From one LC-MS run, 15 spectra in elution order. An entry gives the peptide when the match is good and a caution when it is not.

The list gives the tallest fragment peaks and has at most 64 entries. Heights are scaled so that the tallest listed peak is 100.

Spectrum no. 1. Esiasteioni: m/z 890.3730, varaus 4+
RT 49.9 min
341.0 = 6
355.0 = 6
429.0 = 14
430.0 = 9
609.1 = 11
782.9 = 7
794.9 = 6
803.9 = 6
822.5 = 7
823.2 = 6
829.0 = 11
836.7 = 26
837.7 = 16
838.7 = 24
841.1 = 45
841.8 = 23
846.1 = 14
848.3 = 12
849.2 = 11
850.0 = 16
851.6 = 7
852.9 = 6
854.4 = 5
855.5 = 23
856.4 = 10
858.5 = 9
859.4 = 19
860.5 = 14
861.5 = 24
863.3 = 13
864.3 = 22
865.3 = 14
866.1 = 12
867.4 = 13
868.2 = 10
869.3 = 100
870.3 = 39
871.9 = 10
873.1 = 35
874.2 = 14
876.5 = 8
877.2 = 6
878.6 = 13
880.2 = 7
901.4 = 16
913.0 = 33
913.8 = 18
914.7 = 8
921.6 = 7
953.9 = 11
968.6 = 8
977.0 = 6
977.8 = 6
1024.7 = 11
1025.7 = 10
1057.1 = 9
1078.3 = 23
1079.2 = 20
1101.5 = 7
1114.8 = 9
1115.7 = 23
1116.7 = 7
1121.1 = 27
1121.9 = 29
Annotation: y7 = 867.4, y14(2+) = 864.3, y15(2+) +P = 913.0, y15(3+) = 609.1, y16(2+) +Q = 977.0, y17(2+) +C[+57.0215] = 1057.1, y26(3+) = 1078.3, y27(3+) +Q = 1121.1, b7 = 858.5, b9 +PC[+57.0215] = 1115.7, b13(2+) = 803.9, b9 iso1 = 1116.7
Peptide: VVQC[+57.0215]SQRPC[+57.0215]EDSC[+57.0215]QPGFSYVLH[+57.0215]EGEC[+57.0215]C[+57.0215]GR (30%); else something else (70%)

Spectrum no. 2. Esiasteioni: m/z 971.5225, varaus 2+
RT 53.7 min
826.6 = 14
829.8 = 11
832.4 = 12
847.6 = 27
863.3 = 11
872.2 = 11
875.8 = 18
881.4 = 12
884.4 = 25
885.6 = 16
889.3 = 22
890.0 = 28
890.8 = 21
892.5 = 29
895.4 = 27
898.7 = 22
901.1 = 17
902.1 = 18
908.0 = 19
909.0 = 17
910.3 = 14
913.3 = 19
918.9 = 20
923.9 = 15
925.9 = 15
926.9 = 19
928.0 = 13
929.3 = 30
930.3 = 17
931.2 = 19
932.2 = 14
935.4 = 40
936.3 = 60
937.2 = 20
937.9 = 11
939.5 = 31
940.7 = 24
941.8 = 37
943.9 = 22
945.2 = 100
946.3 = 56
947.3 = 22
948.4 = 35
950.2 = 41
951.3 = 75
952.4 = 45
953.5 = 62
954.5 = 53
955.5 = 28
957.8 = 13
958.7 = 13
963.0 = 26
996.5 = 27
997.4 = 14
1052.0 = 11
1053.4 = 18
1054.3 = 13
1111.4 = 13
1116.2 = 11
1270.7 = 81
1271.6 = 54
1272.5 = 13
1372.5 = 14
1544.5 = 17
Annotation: y7 = 826.6, y8 +L = 939.5, y9 +G = 996.5, y10 +D = 1111.4, y12 +FN = 1372.5, y9 iso1 = 997.4
Peptide: K[+57.0215]VITAFNDGLNHLDSLK (15%); else [+57.0215]-KVITAFNDGLNHLDSLK (10%); else something else (75%)

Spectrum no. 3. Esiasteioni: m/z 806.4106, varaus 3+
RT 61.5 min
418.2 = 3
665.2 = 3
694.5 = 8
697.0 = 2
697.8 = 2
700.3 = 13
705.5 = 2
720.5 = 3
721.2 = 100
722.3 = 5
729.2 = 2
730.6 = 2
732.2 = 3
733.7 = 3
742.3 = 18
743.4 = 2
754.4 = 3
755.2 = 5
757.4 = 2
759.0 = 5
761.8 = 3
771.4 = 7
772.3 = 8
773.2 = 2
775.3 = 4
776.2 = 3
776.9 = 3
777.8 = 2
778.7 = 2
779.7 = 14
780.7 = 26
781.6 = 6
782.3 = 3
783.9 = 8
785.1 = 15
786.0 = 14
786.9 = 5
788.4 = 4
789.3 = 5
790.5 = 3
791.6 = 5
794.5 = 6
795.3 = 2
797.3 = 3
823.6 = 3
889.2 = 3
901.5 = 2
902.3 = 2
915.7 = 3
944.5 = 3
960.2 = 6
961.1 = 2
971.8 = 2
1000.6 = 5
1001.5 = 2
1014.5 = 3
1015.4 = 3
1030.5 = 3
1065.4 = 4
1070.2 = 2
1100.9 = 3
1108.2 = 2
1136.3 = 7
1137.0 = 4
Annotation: y4 = 418.2, y8 = 901.5, y9 +E = 1030.5, y19(3+) = 721.2, b7 = 797.3, b12(2+) = 694.5
Peptide: [+57.0215]-AKPKEADESLNFEEQILEAAK (25%); else something else (75%)

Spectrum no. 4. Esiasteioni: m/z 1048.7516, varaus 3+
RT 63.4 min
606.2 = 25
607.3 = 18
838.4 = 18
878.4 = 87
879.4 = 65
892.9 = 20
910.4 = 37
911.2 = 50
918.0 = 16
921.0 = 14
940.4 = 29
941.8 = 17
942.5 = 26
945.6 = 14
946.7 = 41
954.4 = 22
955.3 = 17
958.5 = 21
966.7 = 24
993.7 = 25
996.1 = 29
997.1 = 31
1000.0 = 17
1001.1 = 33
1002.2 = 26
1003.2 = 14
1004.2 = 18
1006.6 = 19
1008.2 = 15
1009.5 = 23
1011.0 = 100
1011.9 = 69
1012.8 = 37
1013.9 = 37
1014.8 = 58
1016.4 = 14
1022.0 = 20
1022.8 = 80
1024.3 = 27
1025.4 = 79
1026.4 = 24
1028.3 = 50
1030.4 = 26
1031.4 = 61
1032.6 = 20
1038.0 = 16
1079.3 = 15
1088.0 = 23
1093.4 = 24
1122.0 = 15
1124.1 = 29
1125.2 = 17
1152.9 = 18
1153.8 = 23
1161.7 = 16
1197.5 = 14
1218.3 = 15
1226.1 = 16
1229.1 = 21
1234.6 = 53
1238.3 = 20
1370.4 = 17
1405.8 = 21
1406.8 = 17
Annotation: y5 = 606.2, y8 +NYA = 954.4, y9 +A = 1025.4, b13(2+) = 838.4, b16(2+) +C[+57.0215]NA = 1011.0, b19(2+) +VAN = 1152.9, b20(2+) +Y = 1234.6, b23(2+) +AAE = 1370.4, y8 iso1 = 955.3, y9 iso1 = 1026.4
Peptide: [+57.0215]-YDVC[+57.0215]SC[+57.0215]SDSRDC[+57.0215]LC[+57.0215]NAVANYAAEC[+57.0215]AR (25%); else YDVC[+57.0215]SC[+57.0215]SDSRD[+57.0215]C[+57.0215]LC[+57.0215]NAVANYAAEC[+57.0215]AR (5%); else something else (70%)

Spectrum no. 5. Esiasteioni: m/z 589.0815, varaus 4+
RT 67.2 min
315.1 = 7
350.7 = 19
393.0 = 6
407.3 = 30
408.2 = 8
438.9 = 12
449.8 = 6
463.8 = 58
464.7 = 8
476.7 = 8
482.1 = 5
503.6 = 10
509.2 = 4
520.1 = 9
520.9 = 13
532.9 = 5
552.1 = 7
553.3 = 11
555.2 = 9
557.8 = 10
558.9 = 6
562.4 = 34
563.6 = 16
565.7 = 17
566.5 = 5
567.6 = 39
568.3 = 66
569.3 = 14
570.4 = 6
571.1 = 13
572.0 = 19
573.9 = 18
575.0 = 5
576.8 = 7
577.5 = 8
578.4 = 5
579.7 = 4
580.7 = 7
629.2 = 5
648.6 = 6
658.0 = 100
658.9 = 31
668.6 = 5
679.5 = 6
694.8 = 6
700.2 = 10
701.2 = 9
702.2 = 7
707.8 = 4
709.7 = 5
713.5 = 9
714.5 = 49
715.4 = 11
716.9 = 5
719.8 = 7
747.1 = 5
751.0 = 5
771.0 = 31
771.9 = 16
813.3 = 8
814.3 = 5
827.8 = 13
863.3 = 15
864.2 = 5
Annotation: y12(2+) = 658.0, y13(2+) +L = 714.5, y14(2+) +L = 771.0, y15(2+) +L = 827.8, y16(2+) +A = 863.3, b3 +RHM[+57.0215] = 482.1, b4 +F = 629.2, b5 +A = 700.2, b5(2+) = 350.7, b6(2+) +L = 407.3, b7(2+) +L = 463.8
Peptide: RHM[+57.0215]FALLLPNISDASIELKK (45%); else RH[+57.0215]MFALLLPNISDASIELKK (15%); else [+57.0215]-RHMFALLLPNISDASIELKK (5%); else something else (35%)

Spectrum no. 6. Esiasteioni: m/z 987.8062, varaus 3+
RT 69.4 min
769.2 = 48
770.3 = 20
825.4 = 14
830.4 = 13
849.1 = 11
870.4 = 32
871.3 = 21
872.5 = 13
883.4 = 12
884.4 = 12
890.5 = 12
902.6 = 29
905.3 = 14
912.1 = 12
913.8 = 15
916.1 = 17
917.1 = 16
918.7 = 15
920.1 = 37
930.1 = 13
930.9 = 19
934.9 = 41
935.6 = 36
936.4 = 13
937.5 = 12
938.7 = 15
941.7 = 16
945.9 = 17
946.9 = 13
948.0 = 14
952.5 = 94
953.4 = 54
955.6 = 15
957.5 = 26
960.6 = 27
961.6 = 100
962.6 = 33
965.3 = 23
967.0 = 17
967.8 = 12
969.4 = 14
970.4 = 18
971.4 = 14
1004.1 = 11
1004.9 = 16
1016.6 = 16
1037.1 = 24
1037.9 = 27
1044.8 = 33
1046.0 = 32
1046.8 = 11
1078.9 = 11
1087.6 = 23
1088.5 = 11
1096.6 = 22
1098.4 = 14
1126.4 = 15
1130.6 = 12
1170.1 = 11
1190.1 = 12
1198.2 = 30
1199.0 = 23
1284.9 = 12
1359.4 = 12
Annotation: y7 = 769.2, y8 +T = 870.4, y10 +FL = 1130.6, y18(2+) = 1044.8, y21(2+) +GSY = 1198.2, b16(2+) = 916.1, b19(2+) +FLT = 1096.6, y7 iso1 = 770.3, y8 iso1 = 871.3
Peptide: ATFM[+15.9949]VGSYGPRPEEYEFLTPVEEAPK as its M+1 isotope (40%); else something else (60%)

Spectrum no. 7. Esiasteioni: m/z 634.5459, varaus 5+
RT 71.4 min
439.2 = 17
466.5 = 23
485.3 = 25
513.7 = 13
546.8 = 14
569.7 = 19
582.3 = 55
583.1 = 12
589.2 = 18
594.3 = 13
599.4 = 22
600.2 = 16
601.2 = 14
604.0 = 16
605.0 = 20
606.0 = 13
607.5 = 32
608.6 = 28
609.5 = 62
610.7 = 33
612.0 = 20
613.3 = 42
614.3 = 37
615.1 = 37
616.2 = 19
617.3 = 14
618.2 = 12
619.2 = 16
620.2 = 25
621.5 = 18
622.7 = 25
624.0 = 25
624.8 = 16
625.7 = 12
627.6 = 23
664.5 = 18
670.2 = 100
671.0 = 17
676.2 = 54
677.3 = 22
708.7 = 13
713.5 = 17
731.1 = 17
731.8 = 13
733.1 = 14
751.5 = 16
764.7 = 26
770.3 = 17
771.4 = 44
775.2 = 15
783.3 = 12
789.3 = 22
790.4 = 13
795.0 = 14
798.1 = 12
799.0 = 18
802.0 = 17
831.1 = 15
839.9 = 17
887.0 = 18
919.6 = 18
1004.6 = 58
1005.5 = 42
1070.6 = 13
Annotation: y6 = 619.2, y7 +G = 676.2, y8 +L = 789.3, y16(2+) = 802.0, y18(2+) +GI = 887.0, b7(2+) = 439.2, b10(2+) +VVS = 582.3, b17(2+) = 919.6, y7 iso1 = 677.3, y8 iso1 = 790.4
Peptide: [+57.0215]-SRPHENVVVSPHGIASILGMLQLGADGKTK (50%); else SRPH[+57.0215]ENVVVSPHGIASILGMLQLGADGKTK (10%); else something else (40%)

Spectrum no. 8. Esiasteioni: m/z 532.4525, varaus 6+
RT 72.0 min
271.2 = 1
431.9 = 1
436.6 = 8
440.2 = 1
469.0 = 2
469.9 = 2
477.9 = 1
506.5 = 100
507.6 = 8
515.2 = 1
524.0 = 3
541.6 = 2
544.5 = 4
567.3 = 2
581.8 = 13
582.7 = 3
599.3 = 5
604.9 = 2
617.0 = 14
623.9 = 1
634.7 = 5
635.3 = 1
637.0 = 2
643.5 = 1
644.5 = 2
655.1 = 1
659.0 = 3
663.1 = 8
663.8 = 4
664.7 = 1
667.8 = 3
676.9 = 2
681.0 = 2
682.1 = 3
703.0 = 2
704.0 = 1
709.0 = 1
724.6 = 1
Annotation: y16(3+) = 581.8, b14(2+) = 667.8, y5-H2O = 663.1
Peptide: VADALANAAGHLDDLPGALSALSDLHAH[+57.0215]KLR (15%); else VADALANAAGHLDDLPGALSALSDLH[+57.0215]AHKLR (15%); else something else (70%)

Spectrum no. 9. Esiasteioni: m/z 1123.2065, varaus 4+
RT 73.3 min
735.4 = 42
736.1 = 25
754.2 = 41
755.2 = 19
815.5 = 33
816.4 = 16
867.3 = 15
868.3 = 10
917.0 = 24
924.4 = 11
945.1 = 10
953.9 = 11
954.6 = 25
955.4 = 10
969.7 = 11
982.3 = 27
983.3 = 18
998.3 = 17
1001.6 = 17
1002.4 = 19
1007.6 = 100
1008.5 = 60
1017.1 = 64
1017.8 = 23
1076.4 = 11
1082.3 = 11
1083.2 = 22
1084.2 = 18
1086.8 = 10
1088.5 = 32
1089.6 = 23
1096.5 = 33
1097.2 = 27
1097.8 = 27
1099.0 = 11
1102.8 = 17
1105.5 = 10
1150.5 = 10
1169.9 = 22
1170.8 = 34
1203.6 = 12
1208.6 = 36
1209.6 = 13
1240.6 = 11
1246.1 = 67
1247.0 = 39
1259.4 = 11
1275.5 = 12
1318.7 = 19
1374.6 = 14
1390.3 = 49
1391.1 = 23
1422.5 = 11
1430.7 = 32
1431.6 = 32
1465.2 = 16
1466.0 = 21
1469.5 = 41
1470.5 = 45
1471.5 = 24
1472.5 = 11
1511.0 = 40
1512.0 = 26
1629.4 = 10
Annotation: y6 = 754.2, y7 +I = 867.3, y8 +D = 982.3, y12 = 1469.5, y12(2+) = 735.4, y13 +C[+57.0215] = 1629.4, y13(2+) = 815.5, b20(2+) = 1096.5, b23(2+) +PDI = 1259.4, b26(2+) +DDI = 1430.7, b27(2+) +C[+57.0215] = 1511.0, b27(3+) = 1007.6, b31(3+) = 1169.9, b33(3+) +DI = 1246.1, y6-H2O = 736.1, y6 iso1 = 755.2, y7 iso1 = 868.3, y8 iso1 = 983.3, y12 iso1 = 1470.5
Peptide: DSDGDGRGDAC[+57.0215]KDDFDHDNVPDIDDIC[+57.0215]PENFDISETDFR as its M+1 isotope (75%); else something else (25%)

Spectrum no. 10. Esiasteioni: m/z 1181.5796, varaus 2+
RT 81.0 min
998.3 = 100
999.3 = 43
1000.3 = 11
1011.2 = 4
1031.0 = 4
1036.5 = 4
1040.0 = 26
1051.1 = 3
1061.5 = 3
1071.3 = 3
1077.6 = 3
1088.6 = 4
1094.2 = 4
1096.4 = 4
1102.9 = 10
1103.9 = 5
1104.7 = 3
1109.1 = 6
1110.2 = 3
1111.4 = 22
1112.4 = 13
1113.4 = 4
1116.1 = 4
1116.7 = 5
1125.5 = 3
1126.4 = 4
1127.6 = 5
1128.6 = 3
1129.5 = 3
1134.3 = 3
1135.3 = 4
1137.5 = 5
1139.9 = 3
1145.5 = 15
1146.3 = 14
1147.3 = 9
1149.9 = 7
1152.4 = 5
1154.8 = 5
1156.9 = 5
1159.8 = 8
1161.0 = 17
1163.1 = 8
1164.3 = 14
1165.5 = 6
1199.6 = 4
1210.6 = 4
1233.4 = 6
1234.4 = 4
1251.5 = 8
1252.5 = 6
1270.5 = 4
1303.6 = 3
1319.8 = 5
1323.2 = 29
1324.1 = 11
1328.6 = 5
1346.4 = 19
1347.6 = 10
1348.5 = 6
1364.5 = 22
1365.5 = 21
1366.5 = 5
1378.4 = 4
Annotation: y9 = 998.3, y10 +L = 1111.4, y11 +V = 1210.6, b10 = 1152.4, b11 +V = 1251.5, b12 +L = 1364.5, y9 iso1 = 999.3, y10 iso1 = 1112.4, b11 iso1 = 1252.5, b12 iso1 = 1365.5
Peptide: SLESFLDC[+57.0215]SLVLPPTD[+57.0215]APSEK (20%); else SLESFLDC[+57.0215]SLVLPPTDAPSE[+57.0215]K (15%); else something else (65%)

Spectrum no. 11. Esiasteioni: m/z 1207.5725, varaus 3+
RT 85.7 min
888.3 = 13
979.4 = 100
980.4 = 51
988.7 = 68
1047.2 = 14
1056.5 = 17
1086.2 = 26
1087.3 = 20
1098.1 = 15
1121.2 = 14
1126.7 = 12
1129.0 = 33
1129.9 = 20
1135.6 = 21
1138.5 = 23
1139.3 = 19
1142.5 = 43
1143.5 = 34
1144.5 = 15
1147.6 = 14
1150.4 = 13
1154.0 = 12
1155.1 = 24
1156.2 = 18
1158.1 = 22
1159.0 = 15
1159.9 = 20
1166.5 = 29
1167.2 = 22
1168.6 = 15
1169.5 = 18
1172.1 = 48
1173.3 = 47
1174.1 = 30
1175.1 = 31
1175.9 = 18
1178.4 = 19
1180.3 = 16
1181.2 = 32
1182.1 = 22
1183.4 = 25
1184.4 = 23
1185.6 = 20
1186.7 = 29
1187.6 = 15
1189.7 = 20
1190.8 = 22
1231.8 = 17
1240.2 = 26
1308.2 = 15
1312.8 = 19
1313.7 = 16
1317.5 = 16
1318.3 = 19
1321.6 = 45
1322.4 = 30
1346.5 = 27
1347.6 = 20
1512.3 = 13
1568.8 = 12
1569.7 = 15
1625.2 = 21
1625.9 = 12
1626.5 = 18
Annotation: no assignments
Peptide: unidentified

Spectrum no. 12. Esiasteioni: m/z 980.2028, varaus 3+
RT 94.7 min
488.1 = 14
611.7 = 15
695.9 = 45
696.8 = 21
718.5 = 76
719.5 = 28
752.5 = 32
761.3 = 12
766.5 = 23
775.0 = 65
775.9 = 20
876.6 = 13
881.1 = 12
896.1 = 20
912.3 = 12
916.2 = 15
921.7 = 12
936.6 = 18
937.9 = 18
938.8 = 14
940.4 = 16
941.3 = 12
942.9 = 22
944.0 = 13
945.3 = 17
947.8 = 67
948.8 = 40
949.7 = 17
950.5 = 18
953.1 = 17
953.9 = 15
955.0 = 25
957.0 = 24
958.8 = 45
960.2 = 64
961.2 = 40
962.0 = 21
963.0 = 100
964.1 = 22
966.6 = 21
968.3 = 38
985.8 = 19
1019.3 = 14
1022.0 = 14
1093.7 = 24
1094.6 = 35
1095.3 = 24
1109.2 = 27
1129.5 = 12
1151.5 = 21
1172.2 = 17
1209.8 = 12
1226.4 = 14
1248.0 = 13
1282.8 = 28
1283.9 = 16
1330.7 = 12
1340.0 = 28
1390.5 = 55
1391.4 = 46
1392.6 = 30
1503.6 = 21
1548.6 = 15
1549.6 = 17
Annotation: y4 = 488.1, y12 = 1390.5, y12(2+) = 695.9, y13 +L = 1503.6, y13(2+) = 752.5, b10 = 1093.7, b11(2+) +E = 611.7, b14(2+) +NVL = 775.0, b22(2+) = 1226.4, b23(2+) +I = 1282.8, b13(2+) or y6 = 718.5, y12 iso1 = 1391.4
Peptide: [+57.0215]-LAQKVPTANLENVLPLAEDFTEILSR (30%); else something else (70%)

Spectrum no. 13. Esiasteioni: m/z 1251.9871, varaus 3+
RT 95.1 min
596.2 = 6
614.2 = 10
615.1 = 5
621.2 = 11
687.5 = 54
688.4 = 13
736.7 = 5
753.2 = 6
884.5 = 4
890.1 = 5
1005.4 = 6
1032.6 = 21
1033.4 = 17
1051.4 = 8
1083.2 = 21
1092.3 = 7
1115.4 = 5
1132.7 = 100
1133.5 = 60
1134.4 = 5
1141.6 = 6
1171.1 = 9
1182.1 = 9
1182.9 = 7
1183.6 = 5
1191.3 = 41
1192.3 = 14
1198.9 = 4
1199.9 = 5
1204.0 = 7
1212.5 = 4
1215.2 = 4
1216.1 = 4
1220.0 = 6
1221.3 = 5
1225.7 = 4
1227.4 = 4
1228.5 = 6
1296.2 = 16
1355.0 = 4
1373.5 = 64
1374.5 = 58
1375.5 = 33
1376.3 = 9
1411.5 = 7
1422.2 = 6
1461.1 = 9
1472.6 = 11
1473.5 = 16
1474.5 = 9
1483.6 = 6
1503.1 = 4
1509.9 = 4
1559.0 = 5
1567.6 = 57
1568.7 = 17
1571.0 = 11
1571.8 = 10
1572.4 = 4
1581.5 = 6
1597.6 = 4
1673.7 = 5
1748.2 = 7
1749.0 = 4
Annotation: y5 = 621.2, y12 = 1373.5, y12(2+) = 687.5, y13 +V = 1472.6, y13(2+) = 736.7, y29(2+) = 1571.0, y33(3+) = 1171.1, b7 = 614.2, b11 = 1051.4, b15 = 1483.6, b24(2+) = 1191.3, b31(2+) = 1567.6, b7-H2O = 596.2, b21-H2O(2+) = 1032.6, b22-H2O(2+) = 1083.2, b23-H2O(2+) = 1132.7, b24-H2O(2+) = 1182.1, b7 iso1 = 615.1, y12 iso1 = 1374.5
Peptide: VGSAADIPINISETDLSLLTATVVPPSGREEPC[+47.9847]LLK (35%); else something else (65%)

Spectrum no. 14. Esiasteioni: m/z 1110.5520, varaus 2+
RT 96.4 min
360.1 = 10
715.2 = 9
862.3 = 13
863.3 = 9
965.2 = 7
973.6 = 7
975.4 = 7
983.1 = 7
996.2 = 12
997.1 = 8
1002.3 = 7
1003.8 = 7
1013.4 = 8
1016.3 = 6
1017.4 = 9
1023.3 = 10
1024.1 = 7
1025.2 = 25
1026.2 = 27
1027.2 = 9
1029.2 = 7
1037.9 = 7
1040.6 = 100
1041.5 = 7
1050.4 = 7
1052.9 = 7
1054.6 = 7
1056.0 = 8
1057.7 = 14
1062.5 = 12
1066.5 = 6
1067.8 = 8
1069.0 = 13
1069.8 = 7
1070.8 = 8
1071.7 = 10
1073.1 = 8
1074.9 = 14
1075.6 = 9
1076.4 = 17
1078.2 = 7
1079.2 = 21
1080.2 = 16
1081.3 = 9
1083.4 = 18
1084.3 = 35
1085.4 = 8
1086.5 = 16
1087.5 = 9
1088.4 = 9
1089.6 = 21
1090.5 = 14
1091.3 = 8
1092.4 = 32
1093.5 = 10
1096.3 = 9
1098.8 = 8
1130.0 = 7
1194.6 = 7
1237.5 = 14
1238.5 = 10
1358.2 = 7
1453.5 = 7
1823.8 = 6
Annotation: y4 = 360.1, y7 +ELI = 715.2, y8 +F = 862.3, y9 +I = 975.4, y10 +D = 1090.5, y11 +F = 1237.5, y18 = 1823.8, y20-H2O(2+) = 1016.3, b10-H2O = 965.2, y8 iso1 = 863.3, y10 iso1 = 1091.3, y11 iso1 = 1238.5
Peptide: [+57.0215]-IPESGGDNGVFDIFELIGGAR (40%); else something else (60%)

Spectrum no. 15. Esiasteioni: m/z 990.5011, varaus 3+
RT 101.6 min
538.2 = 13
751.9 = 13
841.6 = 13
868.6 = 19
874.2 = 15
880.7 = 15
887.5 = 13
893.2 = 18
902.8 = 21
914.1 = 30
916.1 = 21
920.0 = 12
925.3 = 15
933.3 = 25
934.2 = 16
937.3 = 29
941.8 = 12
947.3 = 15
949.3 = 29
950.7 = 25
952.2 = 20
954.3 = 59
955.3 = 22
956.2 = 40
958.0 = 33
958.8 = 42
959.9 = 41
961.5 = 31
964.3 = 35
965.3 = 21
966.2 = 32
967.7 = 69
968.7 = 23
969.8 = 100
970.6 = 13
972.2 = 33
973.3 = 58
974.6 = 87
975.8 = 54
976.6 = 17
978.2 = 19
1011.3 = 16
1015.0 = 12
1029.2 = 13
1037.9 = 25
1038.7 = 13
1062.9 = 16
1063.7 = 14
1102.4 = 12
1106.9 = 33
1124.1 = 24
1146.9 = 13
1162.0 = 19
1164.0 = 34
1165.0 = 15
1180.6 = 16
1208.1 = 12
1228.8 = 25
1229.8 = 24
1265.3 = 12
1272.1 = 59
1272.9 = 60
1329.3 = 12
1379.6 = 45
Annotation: y4 = 538.2, y15(2+) = 868.6, y16(2+) +E = 933.3, y18(2+) +PY = 1062.9, y19(2+) +S = 1106.9, y20(2+) +D = 1164.0, y21(2+) +E = 1228.8, y22(2+) +S = 1272.1, y24(2+) +TL = 1379.6, y24(3+) = 920.0, b23(2+) = 1265.3
Peptide: VLTLSEDSPYETLH[+57.0215]SFISNAVAPFFK (25%); else something else (75%)

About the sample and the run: Digestion protease: trypsin. How were the ions fragmented? By CID. Fragment masses are of low resolution, good to about 0.5 m/z.